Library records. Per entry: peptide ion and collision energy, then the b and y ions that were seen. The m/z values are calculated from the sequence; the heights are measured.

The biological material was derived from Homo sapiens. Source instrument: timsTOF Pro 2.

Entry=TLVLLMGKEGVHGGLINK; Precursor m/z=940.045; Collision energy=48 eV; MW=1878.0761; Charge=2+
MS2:
Mz 314.2074 Int 57.13 b3
Mz 601.3668 Int 49.34 y6
Mz 738.4257 Int 54.54 y7
Mz 894.5156 Int 46.75 y9
Mz 985.5751 Int 84.42 b9
Mz 1023.5582 Int 100.00 y10
Mz 1141.6649 Int 38.96 b11
Mz 1151.6531 Int 63.62 y11
Mz 1208.6746 Int 11.69 y12
Mz 1339.7151 Int 41.55 y13
Mz 1452.7992 Int 66.21 y14

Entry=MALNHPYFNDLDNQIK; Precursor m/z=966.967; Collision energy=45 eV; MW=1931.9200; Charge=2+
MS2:
Mz 388.2554 Int 55.22 y3
Mz 430.2119 Int 70.17 b4
Mz 502.2984 Int 67.19 y4
Mz 567.2708 Int 61.18 b5
Mz 617.3253 Int 41.80 y5
Mz 730.4094 Int 35.08 y6
Mz 827.3869 Int 32.08 b7
Mz 845.4363 Int 31.35 y7
Mz 959.4792 Int 57.47 y8
Mz 974.4553 Int 44.02 b8
Mz 1088.4982 Int 40.31 b9
Mz 1106.5476 Int 42.53 y9
Mz 1203.5251 Int 6.71 b10
Mz 1269.6110 Int 51.51 y10
Mz 1316.6093 Int 54.49 b11
Mz 1366.6637 Int 100.00 y11
Mz 1431.6361 Int 15.67 b12
Mz 1545.6791 Int 48.51 b13

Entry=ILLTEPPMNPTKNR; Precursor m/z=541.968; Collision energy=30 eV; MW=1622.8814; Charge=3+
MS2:
Mz 227.1754 Int 15.78 b2
Mz 340.2595 Int 21.42 b3
Mz 441.3072 Int 15.04 b4
Mz 479.2504 Int 25.93 y8^2
Mz 518.3045 Int 33.08 y4
Mz 527.7767 Int 83.84 y9^2
Mz 570.3497 Int 19.54 b5
Mz 592.2980 Int 34.20 y10^2
Mz 615.3573 Int 34.20 y5
Mz 642.8219 Int 100.00 y11^2
Mz 699.3639 Int 65.43 y12^2
Mz 729.4002 Int 34.96 y6
Mz 860.4407 Int 36.08 y7
Mz 957.4935 Int 18.80 y8
Mz 1054.5463 Int 16.54 y9
Mz 1284.6365 Int 10.15 y11

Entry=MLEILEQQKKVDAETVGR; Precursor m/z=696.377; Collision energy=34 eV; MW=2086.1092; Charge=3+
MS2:
Mz 245.1318 Int 62.35 b2
Mz 374.1744 Int 36.47 b3
Mz 487.2585 Int 45.87 b4
Mz 487.7669 Int 60.01 y9^2
Mz 557.3022 Int 45.87 b9^2
Mz 632.3362 Int 32.35 y6
Mz 670.8840 Int 47.07 b11^2
Mz 679.8730 Int 42.36 y12^2
Mz 744.3943 Int 65.87 y13^2
Mz 747.3632 Int 34.72 y7
Mz 800.9363 Int 70.02 y14^2
Mz 846.4316 Int 23.54 y8
Mz 857.4783 Int 47.66 y15^2
Mz 921.9996 Int 100.00 y16^2
Mz 957.0060 Int 49.41 b17^2
Mz 974.5266 Int 27.05 y9
Mz 978.5416 Int 40.58 y17^2
Mz 985.5023 Int 50.00 b8
Mz 1102.6215 Int 5.88 y10
Mz 1113.5973 Int 31.18 b9
Mz 1526.8247 Int 5.29 b13

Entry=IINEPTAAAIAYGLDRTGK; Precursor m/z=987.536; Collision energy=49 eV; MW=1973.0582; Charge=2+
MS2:
Mz 341.2183 Int 100.00 b3
Mz 470.2609 Int 49.51 b4
Mz 567.3137 Int 67.33 b5
Mz 668.3614 Int 40.60 b6
Mz 689.3940 Int 65.33 y6
Mz 739.3985 Int 31.69 b7
Mz 746.4155 Int 70.31 y7
Mz 810.4356 Int 11.88 b8
Mz 881.4727 Int 66.36 b9
Mz 909.4789 Int 99.02 y8
Mz 980.5160 Int 66.36 y9
Mz 994.5568 Int 74.27 b10
Mz 1093.6000 Int 42.58 y10
Mz 1164.6372 Int 100.00 y11
Mz 1228.6572 Int 52.49 b12
Mz 1235.6743 Int 23.77 y12
Mz 1306.7114 Int 9.90 y13
Mz 1504.8118 Int 59.42 y15

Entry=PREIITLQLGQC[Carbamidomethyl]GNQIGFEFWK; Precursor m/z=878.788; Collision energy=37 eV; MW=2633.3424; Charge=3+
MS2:
Mz 412.2554 Int 53.03 b7^2
Mz 476.2847 Int 40.92 b8^2
Mz 480.2605 Int 34.84 y3
Mz 532.8268 Int 46.97 b9^2
Mz 609.3031 Int 46.22 y4
Mz 609.3719 Int 53.03 b5
Mz 625.3668 Int 54.54 b11^2
Mz 693.3190 Int 62.11 y11^2
Mz 705.3821 Int 43.19 b12^2
Mz 710.4196 Int 60.60 b6
Mz 756.3715 Int 62.89 y5
Mz 757.3483 Int 75.00 y12^2
Mz 785.8590 Int 53.03 y13^2
Mz 790.9143 Int 61.38 b14^2
Mz 813.3930 Int 42.43 y6
Mz 823.5036 Int 56.84 b7
Mz 842.4011 Int 61.38 y14^2
Mz 854.9436 Int 87.89 b15^2
Mz 906.4303 Int 91.65 y15^2
Mz 911.4857 Int 67.43 b16^2
Mz 926.4771 Int 25.76 y7
Mz 939.9963 Int 48.49 b17^2
Mz 951.5622 Int 61.38 b8
Mz 1013.5306 Int 20.46 b18^2
Mz 1054.5356 Int 31.05 y8
Mz 1064.6462 Int 68.16 b9
Mz 1078.0519 Int 100.00 b19^2
Mz 1121.6677 Int 60.60 b10
Mz 1168.5786 Int 42.43 y9
Mz 1225.6000 Int 25.00 y10

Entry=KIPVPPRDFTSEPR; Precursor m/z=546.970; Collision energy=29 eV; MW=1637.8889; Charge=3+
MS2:
Mz 242.1863 Int 73.44 b2
Mz 272.1717 Int 37.55 y2
Mz 552.7753 Int 83.98 y9^2
Mz 601.3016 Int 43.46 y10^2
Mz 650.8359 Int 28.69 y11^2
Mz 684.3695 Int 43.46 b12^2
Mz 699.3622 Int 100.00 y12^2
Mz 736.3624 Int 3.80 y6
Mz 755.9042 Int 35.45 y13^2

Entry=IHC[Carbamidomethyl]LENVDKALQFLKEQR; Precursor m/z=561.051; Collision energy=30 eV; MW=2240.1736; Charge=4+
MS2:
Mz 303.1775 Int 42.80 y2
Mz 337.2032 Int 37.30 y5^2
Mz 411.1809 Int 44.29 b3
Mz 432.2201 Int 45.78 y3
Mz 491.2266 Int 46.26 b8^2
Mz 531.3087 Int 51.76 y8^2
Mz 560.3151 Int 38.79 y4
Mz 566.8273 Int 44.78 y9^2
Mz 630.8748 Int 63.67 y10^2
Mz 653.3076 Int 23.88 b5
Mz 673.3992 Int 36.82 y5
Mz 688.3882 Int 100.00 y11^2
Mz 711.3639 Int 54.25 b12^2
Mz 737.9225 Int 40.80 y12^2
Mz 767.3505 Int 26.37 b6
Mz 784.8981 Int 34.81 b13^2
Mz 794.9439 Int 49.76 y13^2
Mz 820.4676 Int 34.81 y6
Mz 859.4652 Int 74.12 y14^2
Mz 866.4189 Int 28.86 b7
Mz 905.4876 Int 17.41 b15^2
Mz 948.5261 Int 23.88 y7
Mz 981.4459 Int 24.38 b8
Mz 1061.6102 Int 20.90 y8
Mz 1180.5779 Int 33.33 b10

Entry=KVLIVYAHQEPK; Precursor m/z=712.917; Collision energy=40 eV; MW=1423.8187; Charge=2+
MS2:
Mz 228.1707 Int 92.58 b2
Mz 244.1656 Int 32.40 y2
Mz 341.2547 Int 88.87 b3
Mz 454.3388 Int 71.29 b4
Mz 553.4072 Int 100.00 b5
Mz 638.3256 Int 93.51 y5
Mz 709.3628 Int 50.00 y6
Mz 716.4705 Int 61.13 b6
Mz 787.5076 Int 45.36 b7
Mz 872.4261 Int 79.64 y7
Mz 924.5665 Int 49.07 b8
Mz 971.4945 Int 75.93 y8
Mz 1052.6251 Int 34.25 b9
Mz 1084.5786 Int 55.57 y9
Mz 1181.6677 Int 25.00 b10
Mz 1197.6626 Int 43.53 y10
Mz 1296.7311 Int 49.07 y11

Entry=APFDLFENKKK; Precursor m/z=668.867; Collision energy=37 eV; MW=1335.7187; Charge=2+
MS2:
Mz 403.3027 Int 43.48 y3
Mz 431.1925 Int 56.54 b4
Mz 517.3456 Int 77.20 y4
Mz 646.3882 Int 66.31 y5
Mz 691.3450 Int 98.93 b6
Mz 793.4567 Int 84.77 y6
Mz 820.3876 Int 71.73 b7
Mz 906.5407 Int 100.00 y7
Mz 934.4305 Int 63.04 b8
Mz 1021.5677 Int 98.93 y8
Mz 1168.6361 Int 50.00 y9
Mz 1190.6205 Int 52.20 b10
Mz 1265.6888 Int 76.07 y10